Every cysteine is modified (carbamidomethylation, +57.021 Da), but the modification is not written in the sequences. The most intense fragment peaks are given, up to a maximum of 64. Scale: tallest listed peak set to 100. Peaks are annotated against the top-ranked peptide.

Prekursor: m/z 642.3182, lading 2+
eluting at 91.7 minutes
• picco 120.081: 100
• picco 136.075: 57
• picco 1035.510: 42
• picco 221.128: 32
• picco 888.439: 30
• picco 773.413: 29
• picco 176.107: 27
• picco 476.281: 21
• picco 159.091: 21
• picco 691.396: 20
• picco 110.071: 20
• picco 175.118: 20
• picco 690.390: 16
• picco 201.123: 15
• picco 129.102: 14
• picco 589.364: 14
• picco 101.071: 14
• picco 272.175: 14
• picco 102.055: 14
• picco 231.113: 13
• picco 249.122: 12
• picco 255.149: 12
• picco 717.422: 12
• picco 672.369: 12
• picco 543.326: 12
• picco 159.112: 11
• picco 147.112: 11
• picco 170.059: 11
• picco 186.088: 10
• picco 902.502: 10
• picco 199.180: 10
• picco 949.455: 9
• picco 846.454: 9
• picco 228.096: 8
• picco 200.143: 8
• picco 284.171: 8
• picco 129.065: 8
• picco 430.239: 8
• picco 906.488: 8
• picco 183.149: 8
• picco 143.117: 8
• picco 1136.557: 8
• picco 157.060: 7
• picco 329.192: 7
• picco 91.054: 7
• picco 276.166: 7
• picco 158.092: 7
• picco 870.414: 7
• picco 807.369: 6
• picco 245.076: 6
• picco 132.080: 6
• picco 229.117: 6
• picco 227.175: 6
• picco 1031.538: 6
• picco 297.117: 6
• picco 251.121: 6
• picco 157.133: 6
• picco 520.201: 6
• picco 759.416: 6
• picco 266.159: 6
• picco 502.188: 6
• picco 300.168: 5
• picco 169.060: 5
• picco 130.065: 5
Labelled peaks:
  175.118 y(1)
  272.175 y(2)
  329.192 y(3)
  430.239 y(4)
  543.326 y(5)
  672.369 y(6)
  773.413 y(7)
  888.439 y(8)
  1035.510 y(9)
  1136.557 y(10)
  249.122 b(2)
  158.092 y(1)-NH3
  255.149 y(2)-NH3
  231.113 b(2)-H2O
  221.128 a(2)
  102.055 imm E
  120.081 imm F
Matches:
1. FTFDTEITGPR [99%]
Modified residues: none | Elemental formula: C58H86N14O19 | Calculated mass: 1282.6194 Da | Precursor mass error: +1.9 ppm | Share of listed intensity explained: 42% | Bond coverage: 10 of 10 | Source protein: P-type Cu(+) transporter (MEDL_5641, A0A8S3Q6R1) | Taxon: Mytilus edulis

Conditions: Source species: Mytilus edulis. Sample conditions: material: digestive gland mitochondria; extract: phosphoprotein enrichment; treatment: hypoxia-reoxygenation (10 min anoxia, 15 min reoxygenation). Digest: trypsin. Tandem mass spectra were obtained on Q Exactive.